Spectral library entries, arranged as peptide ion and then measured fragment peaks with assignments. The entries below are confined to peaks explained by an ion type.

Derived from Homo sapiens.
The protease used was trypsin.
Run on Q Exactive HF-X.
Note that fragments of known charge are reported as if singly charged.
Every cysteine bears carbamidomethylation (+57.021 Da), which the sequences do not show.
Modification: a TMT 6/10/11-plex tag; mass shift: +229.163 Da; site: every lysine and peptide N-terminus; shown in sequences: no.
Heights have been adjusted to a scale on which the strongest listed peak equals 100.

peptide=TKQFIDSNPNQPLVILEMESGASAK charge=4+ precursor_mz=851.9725
(101.071 2) imm(Q);
(104.053 1) imm(M);
(120.081 2) imm(F);
(183.149 6) internal-PL-28;
(199.180 2) internal-IL-28;
(211.144 9) internal-PL;
(212.103 5) internal-NP;
(227.175 2) internal-IL;
(230.170 7) intact tag;
(243.134 3) internal-LE;
(261.090 3) internal-EM;
(310.213 9) internal-PLV;
(340.162 8) internal-PNQ;
(356.218 2) internal-ILE;
(376.276 17) y1;
(423.297 2) internal-PLVI;
(447.313 14) y2;
(534.345 19) y3;
(605.382 9) y4;
(662.405 18) y5;
(731.426 2) y6-18;
(749.436 14) y6;
(860.467 2) y7-18;
(878.478 6) y7;
(963.603 2) b4;
(1009.519 5) y8;
(1076.688 5) b5;
(1138.561 3) y9;
(1191.715 15) b6;
(1251.646 2) y10;
(1278.747 6) b7;
(1364.794 3) a8;
(1374.774 5) b8-18;
(1392.790 61) b8;
(1489.843 4) b9;
(1558.866 2) y13-18;
(1575.890 3) a10;
(1586.861 6) b10-17;
(1603.886 29) b10;
(1703.945 16) a11;
(1714.920 22) b11-17;
(1731.944 100) b11;
(1811.969 2) b12-17;
(1828.997 14) b12;
(1914.086 2) a13;
(1925.059 5) b13-17;
(1942.082 14) b13;
(2024.129 2) b14-17;
(2041.150 11) b14;
(2154.237 3) b15
Chance of being right: 0.99

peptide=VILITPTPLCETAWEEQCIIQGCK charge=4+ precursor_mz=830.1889
(101.071 5) imm(Q);
(102.055 4) imm(E);
(133.043 16) imm(C(cam));
(159.092 23) imm(W);
(171.113 11) internal-TP-28;
(181.098 7) internal-TP-18;
(183.150 11) internal-PL-28;
(199.108 9) internal-TP;
(211.145 8) internal-PL;
(230.171 30) intact tag;
(240.099 4) internal-EQ-18;
(242.150 4) internal-IQ;
(246.128 8) internal-LC-28;
(258.109 5) internal-EQ;
(258.124 5) internal-AW;
(274.124 6) internal-LC;
(290.081 8) internal-CE;
(301.244 5) a1;
(316.130 9) internal-WE;
(329.239 21) b1;
(371.175 15) internal-PLC;
(373.119 14) internal-CET-18;
(376.277 31) y1;
(391.129 7) internal-CET;
(442.324 32) b2;
(445.174 5) internal-WEE;
(500.219 11) internal-PLCE;
(527.413 4) a3;
(536.308 19) y2;
(555.409 68) b3;
(593.330 100) y3;
(601.266 5) internal-PLCET;
(668.493 77) b4;
(672.304 7) internal-PLCETA;
(703.378 18) y4-18;
(704.362 18) y4-17;
(721.389 62) y4;
(751.530 15) b5-18;
(769.541 95) b5;
(834.473 45) y5;
(939.646 4) a7;
(947.557 11) y6;
(949.631 9) b7-18;
(967.642 41) b7;
(1046.685 5) b8-18;
(1107.588 12) y7;
(1177.780 9) b9;
(1364.692 4) y9;
(1448.843 4) b11-18;
(1549.891 4) b12-18
Chance of being right: 0.99

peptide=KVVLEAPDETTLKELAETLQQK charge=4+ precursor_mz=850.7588
(101.071 4) imm(Q);
(213.087 5) internal-PD;
(230.170 45) intact tag;
(342.130 5) internal-PDE;
(376.276 30) y1;
(487.308 7) y2-17;
(504.335 20) y2;
(559.433 4) a1;
(587.429 12) b1;
(615.369 7) y3-17;
(632.394 20) y3;
(658.502 10) a2;
(686.496 21) b2;
(745.479 8) y4;
(757.570 13) a3;
(785.565 43) b3;
(870.654 5) a4;
(898.650 33) b4;
(975.569 11) y6;
(999.699 17) a5;
(1027.693 100) b5;
(1070.735 10) a6;
(1098.730 76) b6;
(1159.695 6) y8;
(1288.734 7) y9;
(1310.811 18) b8;
(1439.855 11) b9;
(1623.944 5) b11-18;
(1645.997 10) y10;
(1759.074 8) y11;
(1860.132 6) y12;
(1961.173 6) y13;
(2205.244 5) y15;
(2241.337 23) b14;
(2302.295 39) y16;
(2354.419 16) b15;
(2373.331 13) y17;
(2425.457 10) b16;
(2502.375 7) y18;
(2554.501 18) b17;
(2655.553 13) b18;
(3400.029 92) precursor
Chance of being right: 0.99

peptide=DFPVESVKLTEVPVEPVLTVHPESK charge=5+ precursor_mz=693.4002
(102.055 15) imm(E);
(110.071 100) imm(H);
(120.081 54) imm(F);
(230.170 71) intact tag;
(326.171 18) internal-PVE;
(376.275 67) y1;
(492.265 27) b2;
(589.319 15) b3;
(688.388 11) b4;
(689.402 55) y4;
(826.461 14) y5;
(1026.572 11) y7;
(1139.659 11) y8;
(1335.785 37) y10;
(1360.787 33) b8;
(1446.815 12) y11-18;
(1464.821 13) y11;
(1660.937 16) y13;
(1675.962 14) a11;
(1703.963 77) b11;
(1803.026 31) b12
Chance of being right: 0.99